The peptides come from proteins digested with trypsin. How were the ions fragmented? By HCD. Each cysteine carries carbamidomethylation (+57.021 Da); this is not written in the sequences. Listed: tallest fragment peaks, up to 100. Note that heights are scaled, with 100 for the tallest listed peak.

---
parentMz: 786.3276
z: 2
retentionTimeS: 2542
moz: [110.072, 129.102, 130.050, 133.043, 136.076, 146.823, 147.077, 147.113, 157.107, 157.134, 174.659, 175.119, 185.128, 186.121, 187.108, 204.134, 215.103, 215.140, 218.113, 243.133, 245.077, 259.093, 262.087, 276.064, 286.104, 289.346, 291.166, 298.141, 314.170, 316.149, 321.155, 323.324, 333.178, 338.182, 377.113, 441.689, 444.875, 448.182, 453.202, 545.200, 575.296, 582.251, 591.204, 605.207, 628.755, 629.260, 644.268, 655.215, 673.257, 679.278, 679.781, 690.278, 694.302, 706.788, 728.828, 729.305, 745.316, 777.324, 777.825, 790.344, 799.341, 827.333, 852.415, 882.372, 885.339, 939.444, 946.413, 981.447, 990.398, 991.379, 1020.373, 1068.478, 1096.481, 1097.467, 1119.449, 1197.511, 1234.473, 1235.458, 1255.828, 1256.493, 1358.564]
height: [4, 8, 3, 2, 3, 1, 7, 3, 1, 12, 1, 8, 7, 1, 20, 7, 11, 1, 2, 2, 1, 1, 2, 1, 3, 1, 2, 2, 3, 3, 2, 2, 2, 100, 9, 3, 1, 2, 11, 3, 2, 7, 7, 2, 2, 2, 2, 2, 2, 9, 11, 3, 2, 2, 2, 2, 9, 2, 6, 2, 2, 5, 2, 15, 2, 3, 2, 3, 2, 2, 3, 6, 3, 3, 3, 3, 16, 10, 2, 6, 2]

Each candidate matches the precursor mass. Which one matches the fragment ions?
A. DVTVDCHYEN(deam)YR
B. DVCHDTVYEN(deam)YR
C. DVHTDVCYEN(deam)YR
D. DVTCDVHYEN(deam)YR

Best fit: D
The counts of b and y ions that match are 17 for A, 12 for B, 11 for C and 20 for D.

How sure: 0.99
Marked peaks:
110.072,Imm-H
133.043,Imm-C(cam)
136.076,Imm-Y
157.107,y1-H2O
175.119,y1
187.108,a2
215.103,b2
245.077,int(EN(deam))
262.087,int(TC)
276.064,int(CD)
298.141,b3-H2O
316.149,b3
321.155,y2-NH3
338.182,y2
377.113,int(TCD)
441.689,y6²⁺
453.202,y3
545.200,int(HYEN(deam))
582.251,y4
591.204,b5
628.755,y9²⁺
629.260,y9²⁺+i
679.278,y10²⁺
679.781,y10²⁺+i
690.278,b6
745.316,y5
777.324,p-H2O²⁺
799.341,a7
827.333,b7
882.372,y6
981.447,y7
990.398,b8
1096.481,y8
1119.449,b9
1234.473,b10
1256.493,y9